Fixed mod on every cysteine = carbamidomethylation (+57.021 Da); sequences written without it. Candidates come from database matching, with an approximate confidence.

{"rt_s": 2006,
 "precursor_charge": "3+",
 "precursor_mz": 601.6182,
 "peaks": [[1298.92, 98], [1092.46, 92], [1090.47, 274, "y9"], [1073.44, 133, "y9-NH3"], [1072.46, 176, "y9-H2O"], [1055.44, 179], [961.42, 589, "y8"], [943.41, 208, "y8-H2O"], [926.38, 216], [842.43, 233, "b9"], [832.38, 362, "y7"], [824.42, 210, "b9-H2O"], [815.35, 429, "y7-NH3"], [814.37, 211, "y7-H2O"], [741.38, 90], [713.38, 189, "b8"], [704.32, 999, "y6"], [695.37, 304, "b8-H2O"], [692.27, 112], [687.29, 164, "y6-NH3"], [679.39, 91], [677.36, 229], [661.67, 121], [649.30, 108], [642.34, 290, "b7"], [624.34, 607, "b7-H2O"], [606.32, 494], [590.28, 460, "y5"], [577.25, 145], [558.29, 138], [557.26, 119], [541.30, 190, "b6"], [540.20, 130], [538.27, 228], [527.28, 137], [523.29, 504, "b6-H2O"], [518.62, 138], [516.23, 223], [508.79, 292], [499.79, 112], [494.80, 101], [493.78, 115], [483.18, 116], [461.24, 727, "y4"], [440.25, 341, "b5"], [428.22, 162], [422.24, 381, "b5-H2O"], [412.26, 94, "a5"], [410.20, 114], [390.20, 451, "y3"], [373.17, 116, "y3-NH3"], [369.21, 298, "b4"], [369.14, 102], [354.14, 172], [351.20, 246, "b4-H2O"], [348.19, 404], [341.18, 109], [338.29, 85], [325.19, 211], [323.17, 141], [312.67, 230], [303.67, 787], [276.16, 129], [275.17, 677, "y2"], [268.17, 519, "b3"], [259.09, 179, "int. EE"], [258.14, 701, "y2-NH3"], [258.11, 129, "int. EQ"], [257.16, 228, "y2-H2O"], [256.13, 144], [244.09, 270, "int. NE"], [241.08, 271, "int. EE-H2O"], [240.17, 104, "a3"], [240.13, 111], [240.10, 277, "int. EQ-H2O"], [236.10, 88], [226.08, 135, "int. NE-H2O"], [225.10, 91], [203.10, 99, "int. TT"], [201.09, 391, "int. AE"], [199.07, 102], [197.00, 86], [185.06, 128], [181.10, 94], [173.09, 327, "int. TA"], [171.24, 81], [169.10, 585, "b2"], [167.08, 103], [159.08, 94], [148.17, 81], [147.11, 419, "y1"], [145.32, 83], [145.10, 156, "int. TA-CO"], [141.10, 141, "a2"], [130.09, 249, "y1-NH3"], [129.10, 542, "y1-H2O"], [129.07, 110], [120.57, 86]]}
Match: PAVTATTAEEQNEADQK
Conf.: very high, 99%
Theoretical neutral mass: 1801.8330 Da; Precursor error: -0.1 ppm; Intensity explained: 66%; Backbone bonds with an ion: 15 of 16; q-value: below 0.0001; Protein's organism: Trichoplusia ni; Precursor neutral mass: 1801.833 Da

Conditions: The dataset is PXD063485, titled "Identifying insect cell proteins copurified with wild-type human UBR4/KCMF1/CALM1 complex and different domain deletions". The sample material stems from Trichoplusia ni. The sample: strain: High Five cells; material: purified recombinant human UBR4/KCMF1/CALM1 complex with copurified insect proteins; extract: HisTrap affinity and size-exclusion purification. The proteins had been digested by trypsin. The spectra come from Orbitrap Exploris 480, and fragmentation was by HCD.